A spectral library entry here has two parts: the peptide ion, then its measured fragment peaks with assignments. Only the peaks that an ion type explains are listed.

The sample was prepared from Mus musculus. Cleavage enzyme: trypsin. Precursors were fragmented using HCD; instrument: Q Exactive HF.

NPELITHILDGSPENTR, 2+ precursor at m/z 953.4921
[175.119,15%] "y1"
[195.076,25%] "b2-NH3"
[212.103,61%] "b2"
[216.098,25%] "internal NT"
[227.102,17%] "internal PE"
[239.113,11%] "internal TH"
[323.134,13%] "b3-H2O"
[324.118,24%] "b3-NH3"
[340.188,17%] "internal PEL"
[341.145,65%] "b3"
[352.197,12%] "internal ITH"
[390.209,13%] "y3"
[437.203,22%] "b4-NH3"
[454.229,57%] "b4"
[550.287,10%] "b5-NH3"
[567.314,10%] "b5"
[616.304,22%] "y5"
[650.350,10%] "b6-H2O"
[668.361,9%] "b6"
[760.357,100%] "y7"
[787.412,11%] "b7-H2O"
[805.416,10%] "b7"
[875.388,29%] "y8"
[918.503,11%] "b8"
[944.977,9%] "parent-NH3^2+"
[988.469,51%] "y9"
[1101.555,30%] "y10"
[1238.612,30%] "y11"
[1339.659,40%] "y12"
[1452.750,16%] "y13"
Assignment confidence: 90%